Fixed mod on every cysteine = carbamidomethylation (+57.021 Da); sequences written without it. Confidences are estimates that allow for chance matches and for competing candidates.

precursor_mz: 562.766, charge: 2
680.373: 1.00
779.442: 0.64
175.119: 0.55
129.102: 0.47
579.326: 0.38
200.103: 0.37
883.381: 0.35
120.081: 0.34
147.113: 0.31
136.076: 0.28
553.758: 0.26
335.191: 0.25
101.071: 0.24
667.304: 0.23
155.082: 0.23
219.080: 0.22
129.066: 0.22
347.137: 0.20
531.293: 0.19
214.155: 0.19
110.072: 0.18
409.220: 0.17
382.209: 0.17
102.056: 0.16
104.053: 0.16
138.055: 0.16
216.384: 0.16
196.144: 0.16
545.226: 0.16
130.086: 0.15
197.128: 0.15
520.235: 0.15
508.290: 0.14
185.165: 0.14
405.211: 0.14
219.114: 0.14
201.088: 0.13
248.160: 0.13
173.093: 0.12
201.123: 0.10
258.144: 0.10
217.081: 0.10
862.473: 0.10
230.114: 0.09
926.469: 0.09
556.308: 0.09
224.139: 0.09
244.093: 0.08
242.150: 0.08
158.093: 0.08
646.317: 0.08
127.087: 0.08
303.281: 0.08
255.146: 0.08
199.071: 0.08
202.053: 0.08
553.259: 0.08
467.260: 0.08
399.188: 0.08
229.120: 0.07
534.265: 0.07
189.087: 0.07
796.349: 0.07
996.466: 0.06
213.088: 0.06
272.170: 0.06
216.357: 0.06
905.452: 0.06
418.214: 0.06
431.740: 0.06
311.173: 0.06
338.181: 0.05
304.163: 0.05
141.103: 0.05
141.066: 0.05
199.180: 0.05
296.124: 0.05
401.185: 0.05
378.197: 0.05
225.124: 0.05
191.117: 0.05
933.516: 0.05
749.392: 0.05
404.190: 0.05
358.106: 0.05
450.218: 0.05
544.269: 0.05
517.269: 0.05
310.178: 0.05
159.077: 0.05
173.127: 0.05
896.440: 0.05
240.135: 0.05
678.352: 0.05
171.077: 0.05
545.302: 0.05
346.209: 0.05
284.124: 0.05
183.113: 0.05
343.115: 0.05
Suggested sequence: QLSEFDTER
Estimated confidence: secure, 99%
Chemical formula: C47H73N13O19; Monoisotopic mass: 1123.5146 Da; Share of listed intensity explained: 23%; Cleavages seen: 8 of 8; Protein: Cortactin-binding protein 2 (CTTNBP2, Q8WZ74); Position in protein: 230-238; Precursor neutral mass: 1123.517 Da; Residues whose order the peaks leave open: none
Peak annotations: 175.119 is y1 | 883.381 is y7 | 120.081 is imm F | 553.758 is parent-H2O^2 | 101.071 is a1 | 667.304 is y5 | 214.155 is a2 | 102.056 is imm E | 520.235 is y4 | 405.211 is y3 | 224.139 is b2-H2O | 242.150 is b2 | 158.093 is y1-NH3 | 796.349 is y6 | 996.466 is y8 | 311.173 is b3-H2O | 304.163 is y2 | 225.124 is b2-NH3
Probable second peptide in the scan: GAAM[Oxidation]VTAVAYR, 2+, precursor 563.29. Ions: 129.066 is b2 | 200.103 is b3 | 338.181 is y2 | 347.137 is b4 | 409.220 is y3 | 508.290 is y4 | 579.326 is y5 | 680.373 is y6 | 779.442 is y7

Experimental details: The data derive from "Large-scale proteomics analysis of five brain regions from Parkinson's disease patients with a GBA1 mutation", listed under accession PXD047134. The specimen is from Homo sapiens. Sample conditions: material: brain tissue; clinical group: idiopathic Parkinson's disease. Cleaved with trypsin. Fragment spectra were generated by HCD and measured on Q Exactive HF.